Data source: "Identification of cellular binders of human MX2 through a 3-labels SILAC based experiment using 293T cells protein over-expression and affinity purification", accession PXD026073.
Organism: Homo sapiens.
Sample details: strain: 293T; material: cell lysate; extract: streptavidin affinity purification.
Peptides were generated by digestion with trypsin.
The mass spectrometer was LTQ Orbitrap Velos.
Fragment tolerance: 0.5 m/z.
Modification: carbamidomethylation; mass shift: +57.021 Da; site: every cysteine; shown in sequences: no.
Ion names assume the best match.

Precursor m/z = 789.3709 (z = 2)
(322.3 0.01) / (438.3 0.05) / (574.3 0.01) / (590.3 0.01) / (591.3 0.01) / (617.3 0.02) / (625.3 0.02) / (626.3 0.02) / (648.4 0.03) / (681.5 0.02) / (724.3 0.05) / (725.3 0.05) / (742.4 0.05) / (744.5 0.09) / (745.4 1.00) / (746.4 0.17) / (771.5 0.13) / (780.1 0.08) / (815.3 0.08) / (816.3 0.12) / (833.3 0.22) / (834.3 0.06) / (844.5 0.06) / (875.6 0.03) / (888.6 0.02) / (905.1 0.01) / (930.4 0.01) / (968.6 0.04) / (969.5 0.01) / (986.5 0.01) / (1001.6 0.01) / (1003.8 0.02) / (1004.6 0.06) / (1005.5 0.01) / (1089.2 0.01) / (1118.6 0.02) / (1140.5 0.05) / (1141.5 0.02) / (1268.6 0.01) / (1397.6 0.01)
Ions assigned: 438.3 [y3]; 648.4 [y5]; 745.4 [y6]; 844.5 [y7]; 1004.6 [y8]; 1118.6 [y9]; 681.5 [y11++]; 574.3 [b5]; 833.3 [b7]; 930.4 [b8]; 1140.5 [b10]; 1268.6 [b11]; 1397.6 [b12]; 986.5 [y8-H2O]; 815.3 [b7-H2O]; 816.3 [b7-NH3]; 780.1 [precursor-H2O++]; 746.4 [y6 isotope]; 834.3 [b7 isotope]; 1005.5 [y8 isotope]; 1141.5 [b10 isotope]
Assignment: SEDQNCVPPLQER[+6.0201], 99%
Calculated mass: 1576.7247 Da | Intensity explained: 78% | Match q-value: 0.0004 | Protein: Protein PRRC2B (PRRC2B, Q5JSZ5) | Residues: 721-733 | Protein's organism: Homo sapiens | Observed mass: 1576.727 Da | Order not fixed by the main ion series: S1-E2, D3-Q4, P9-L10